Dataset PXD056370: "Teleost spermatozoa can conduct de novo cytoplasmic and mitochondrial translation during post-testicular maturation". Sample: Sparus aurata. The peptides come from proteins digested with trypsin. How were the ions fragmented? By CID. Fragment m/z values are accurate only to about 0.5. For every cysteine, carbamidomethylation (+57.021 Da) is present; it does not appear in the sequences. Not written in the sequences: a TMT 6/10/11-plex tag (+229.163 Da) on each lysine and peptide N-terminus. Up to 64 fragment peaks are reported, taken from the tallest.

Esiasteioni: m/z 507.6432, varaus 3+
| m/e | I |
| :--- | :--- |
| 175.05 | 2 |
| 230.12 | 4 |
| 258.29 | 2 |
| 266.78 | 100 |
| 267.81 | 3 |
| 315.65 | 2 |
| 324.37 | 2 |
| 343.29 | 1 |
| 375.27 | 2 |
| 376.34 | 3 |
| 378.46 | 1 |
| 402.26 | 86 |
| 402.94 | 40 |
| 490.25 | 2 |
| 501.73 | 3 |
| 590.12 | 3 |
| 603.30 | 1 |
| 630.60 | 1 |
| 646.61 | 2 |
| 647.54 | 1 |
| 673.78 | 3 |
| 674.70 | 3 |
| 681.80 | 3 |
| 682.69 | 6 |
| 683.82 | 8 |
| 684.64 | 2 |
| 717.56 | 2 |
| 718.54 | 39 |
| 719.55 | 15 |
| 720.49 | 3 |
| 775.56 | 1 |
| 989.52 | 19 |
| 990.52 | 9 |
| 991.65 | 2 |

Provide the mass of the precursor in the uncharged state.
Multiplying (m/z − 1.00728) by 3 gives a neutral mass of 1519.908 Da.

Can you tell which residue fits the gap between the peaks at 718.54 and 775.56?
Gap of 57.02 observed, consistent with residue mass 57.02 for glycine (G).

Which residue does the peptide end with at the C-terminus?
R (arginine).

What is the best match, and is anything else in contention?
IFLDGVDKR, confident

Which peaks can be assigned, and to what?
266.78 (y2++), 324.37 (y3++), 343.29 (b1), 402.26 (y5++), 501.73 (precursor-H2O+++), 590.12 (y8++), 673.78 (b8++), 718.54 (b4), 719.55 (b4 iso1), 775.56 (b5), 989.52 (b7), 990.52 (b7 iso1)

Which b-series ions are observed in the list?
b1, b4, b5, b7 and b8.

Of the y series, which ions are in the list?
y2, y3, y5 and y8.